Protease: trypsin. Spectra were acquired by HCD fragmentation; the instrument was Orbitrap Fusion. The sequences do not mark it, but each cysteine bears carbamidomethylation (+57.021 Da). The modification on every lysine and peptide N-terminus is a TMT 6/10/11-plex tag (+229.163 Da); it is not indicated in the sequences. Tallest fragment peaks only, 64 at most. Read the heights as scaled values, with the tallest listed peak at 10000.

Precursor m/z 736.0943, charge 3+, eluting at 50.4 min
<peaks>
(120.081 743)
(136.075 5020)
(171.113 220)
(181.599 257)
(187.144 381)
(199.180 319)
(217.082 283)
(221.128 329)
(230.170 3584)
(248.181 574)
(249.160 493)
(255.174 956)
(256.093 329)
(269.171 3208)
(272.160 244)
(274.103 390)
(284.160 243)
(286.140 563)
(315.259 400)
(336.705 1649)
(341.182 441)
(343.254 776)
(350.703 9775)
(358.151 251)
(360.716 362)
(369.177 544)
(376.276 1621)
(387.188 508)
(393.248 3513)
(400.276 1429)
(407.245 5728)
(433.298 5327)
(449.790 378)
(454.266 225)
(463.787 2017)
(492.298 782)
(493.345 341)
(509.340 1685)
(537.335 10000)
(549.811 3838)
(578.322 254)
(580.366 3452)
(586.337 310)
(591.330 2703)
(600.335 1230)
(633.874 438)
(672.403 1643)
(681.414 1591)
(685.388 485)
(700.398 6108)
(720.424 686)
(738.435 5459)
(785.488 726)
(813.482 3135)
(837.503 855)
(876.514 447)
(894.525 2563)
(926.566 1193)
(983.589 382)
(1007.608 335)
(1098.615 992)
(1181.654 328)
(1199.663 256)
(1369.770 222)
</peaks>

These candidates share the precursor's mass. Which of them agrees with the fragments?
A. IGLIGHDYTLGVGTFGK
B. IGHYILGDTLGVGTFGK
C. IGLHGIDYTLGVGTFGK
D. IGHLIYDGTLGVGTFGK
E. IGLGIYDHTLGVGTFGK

Best fit: B
b and y ions matched to peaks: 16 for A, 26 for B, 16 for C, 20 for D and 16 for E.

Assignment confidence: 99%
Matched peaks:
| m/z | ion |
|---|---|
| 376.276 | y1 |
| 433.298 | y2 |
| 580.366 | y3 |
| 681.414 | y4 |
| 738.435 | y5 |
| 837.503 | y6 |
| 894.525 | y7 |
| 1007.608 | y8 |
| 343.254 | b1 |
| 400.276 | b2 |
| 537.335 | b3 |
| 269.171 | b3++ |
| 700.398 | b4 |
| 350.703 | b4++ |
| 813.482 | b5 |
| 407.245 | b5++ |
| 926.566 | b6 |
| 463.787 | b6++ |
| 983.589 | b7 |
| 492.298 | b7++ |
| 1098.615 | b8 |
| 549.811 | b8++ |
| 1199.663 | b9 |
| 600.335 | b9++ |
| 1369.770 | b11 |
| 685.388 | b11++ |
| 720.424 | y5-H2O |
| 360.716 | y5-H2O++ |
| 876.514 | y7-H2O |
| 1181.654 | b9-H2O |
| 591.330 | b9-H2O++ |
| 315.259 | a1 |
| 509.340 | a3 |
| 672.403 | a4 |
| 785.488 | a5 |
| 171.113 | int(LG) |
| 217.082 | int(DT) |
| 256.093 | int(GDT-H2O) |
| 272.160 | int(TLG) |
| 274.103 | int(GDT) |
| 286.140 | int(LGD) |
| 358.151 | int(GHY) |
| 387.188 | int(LGDT) |
| 120.081 | immonium F |
| 136.075 | immonium Y |
| 230.170 | whole tag |